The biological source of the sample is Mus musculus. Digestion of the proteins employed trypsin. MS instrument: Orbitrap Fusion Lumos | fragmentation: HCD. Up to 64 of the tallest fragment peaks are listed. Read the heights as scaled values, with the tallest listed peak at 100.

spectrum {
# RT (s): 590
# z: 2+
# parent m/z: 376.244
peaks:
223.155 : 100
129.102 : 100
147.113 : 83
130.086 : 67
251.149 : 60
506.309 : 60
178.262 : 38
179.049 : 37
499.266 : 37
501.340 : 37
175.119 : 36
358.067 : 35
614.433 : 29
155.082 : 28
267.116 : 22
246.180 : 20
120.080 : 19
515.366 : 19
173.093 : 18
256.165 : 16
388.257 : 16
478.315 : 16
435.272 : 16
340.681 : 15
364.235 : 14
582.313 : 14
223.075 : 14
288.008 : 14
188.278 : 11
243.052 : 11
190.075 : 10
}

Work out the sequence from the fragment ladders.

Precursor m/z = 376.244, charge = 2+, neutral mass = 750.473 Da.

y ions, from the C-terminus, starting at water plus a proton (19.018):
y1 147.113: +128.095 = K
y2 246.180: +99.067 = V
y4 388.257: +142.077 = a mass that would fit A + A
y5 501.340: +113.083 = L/I
Spacing between the final y ion and MH+: 250.14 = a gap (could be H + L/I, in either order)

Stepping through the b ions from the N-terminus, beginning from a proton (1.007):
b2 251.149: +250.142 = a gap (could be H + L/I, in either order)
b3 364.235: +113.086 = L/I
b4 435.272: +71.037 = A
b5 506.309: +71.037 = A
Going from the last b ion to the whole peptide (MH+ minus water): 227.16 = a gap (could be K + V, in either order)

The steps fix <gap 250.142>LAAVK, where a mass stands for residues that they leave open. Leu and Ile weigh the same, so both are written L.

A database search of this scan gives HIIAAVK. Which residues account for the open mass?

250.142: HI, 250.143 by calculation
Its calculated mass is 750.475 Da, and the precursor gives 750.473.

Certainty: very strong, 99%
Fragment matches:
mz,ion
129.102,y1-H2O
130.086,y1-NH3
147.113,y1
223.155,a2
246.180,y2
251.149,b2
256.165,int(IAA)
364.235,b3
388.257,y4
435.272,b4
478.315,a5
501.340,y5
506.309,b5